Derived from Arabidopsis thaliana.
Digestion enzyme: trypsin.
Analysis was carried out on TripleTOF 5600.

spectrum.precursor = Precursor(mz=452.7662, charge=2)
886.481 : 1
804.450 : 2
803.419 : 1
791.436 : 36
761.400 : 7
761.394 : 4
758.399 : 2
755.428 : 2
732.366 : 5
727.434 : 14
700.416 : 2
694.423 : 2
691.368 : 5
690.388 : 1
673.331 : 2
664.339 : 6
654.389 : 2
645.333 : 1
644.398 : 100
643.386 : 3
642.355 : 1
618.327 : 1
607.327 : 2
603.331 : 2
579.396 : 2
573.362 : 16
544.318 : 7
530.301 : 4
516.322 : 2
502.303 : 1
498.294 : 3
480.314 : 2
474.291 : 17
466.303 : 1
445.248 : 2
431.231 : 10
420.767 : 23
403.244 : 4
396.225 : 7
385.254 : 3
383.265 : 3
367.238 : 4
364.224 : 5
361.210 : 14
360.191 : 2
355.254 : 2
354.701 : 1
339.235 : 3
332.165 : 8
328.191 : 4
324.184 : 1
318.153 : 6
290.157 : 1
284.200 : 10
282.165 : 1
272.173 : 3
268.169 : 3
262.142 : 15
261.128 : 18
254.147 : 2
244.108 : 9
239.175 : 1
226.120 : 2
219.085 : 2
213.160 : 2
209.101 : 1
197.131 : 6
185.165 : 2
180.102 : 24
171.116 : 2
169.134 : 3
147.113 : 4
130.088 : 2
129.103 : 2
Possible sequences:
#1 LM[+15.9949]AVLVDK (prob. 0.99)
Intensity explained: 70% | Bond coverage: 7 of 7 | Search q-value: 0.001 | Measured neutral mass: 903.518 Da
Fragment annotation: 644.398 y6 | 791.436 y7 | 420.767 parent-CH4SO(2+) | 261.128 b2 | 474.291 y4 | 573.362 y5 | 262.142 y2 | 727.434 y7-CH4SO | 361.210 y3 | 284.200 int. AVL | 431.231 b4 | 332.165 b3 | 396.225 y7(2+) | 544.318 b5 | 197.131 b2-CH4SO | 364.224 y7-CH4SO(2+) | 147.113 y1 | 367.238 b4-CH4SO | 643.386 b6 | 383.265 int. AVLV | 268.169 b3-CH4SO | 130.088 y1-NH3 | 213.160 int. VL | 185.165 int. VL-CO | 516.322 a5 | 129.103 y1-H2O